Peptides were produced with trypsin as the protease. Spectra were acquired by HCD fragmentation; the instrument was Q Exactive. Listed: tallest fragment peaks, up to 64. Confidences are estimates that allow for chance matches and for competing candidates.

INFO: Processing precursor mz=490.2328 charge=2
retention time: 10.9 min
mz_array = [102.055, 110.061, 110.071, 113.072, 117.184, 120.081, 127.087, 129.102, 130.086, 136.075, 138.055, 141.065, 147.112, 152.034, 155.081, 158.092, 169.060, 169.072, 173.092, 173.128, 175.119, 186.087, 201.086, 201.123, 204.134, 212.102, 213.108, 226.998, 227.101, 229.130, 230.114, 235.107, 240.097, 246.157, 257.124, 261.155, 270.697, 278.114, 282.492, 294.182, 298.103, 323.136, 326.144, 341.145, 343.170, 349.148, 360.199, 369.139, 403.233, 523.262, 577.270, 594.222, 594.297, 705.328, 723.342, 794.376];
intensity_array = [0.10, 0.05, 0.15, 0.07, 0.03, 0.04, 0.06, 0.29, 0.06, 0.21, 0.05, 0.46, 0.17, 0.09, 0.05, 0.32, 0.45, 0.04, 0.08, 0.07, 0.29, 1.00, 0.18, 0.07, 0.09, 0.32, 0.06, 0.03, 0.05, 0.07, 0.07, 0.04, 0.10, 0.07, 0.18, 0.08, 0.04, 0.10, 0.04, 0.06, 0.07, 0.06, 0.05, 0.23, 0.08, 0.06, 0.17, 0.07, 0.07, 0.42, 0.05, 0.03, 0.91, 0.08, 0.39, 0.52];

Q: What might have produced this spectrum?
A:
  ANAEAYNAR, 99%

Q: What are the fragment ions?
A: 186.087 b2+, 594.297 y5+, 794.376 y7+, 169.060 b2-NH3+, 523.262 y4+, 723.342 y6+, 158.092 a2+, 175.119 y1+, 136.075 Imm-Y, 257.124 b3+, 201.086 int(AE), 360.199 y3+, 102.055 Imm-E, 240.097 b3-NH3+, 278.114 int(YN), 343.170 y3-NH3+, 705.328 y6-H2O+, 173.092 int(AE-CO), 229.130 a3+, 369.139 b4-NH3+, 246.157 y2+, 349.148 int(AYN), 577.270 y5-NH3+, 235.107 int(AY)

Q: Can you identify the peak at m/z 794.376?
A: Peak m/z 794.376 -> y7+: the last 7 residues (AEAYNAR), charge 1+.

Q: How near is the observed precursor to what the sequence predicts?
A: The error is -0.9 ppm, given a calculated m/z of 490.2332.

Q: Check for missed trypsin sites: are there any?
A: No site was missed.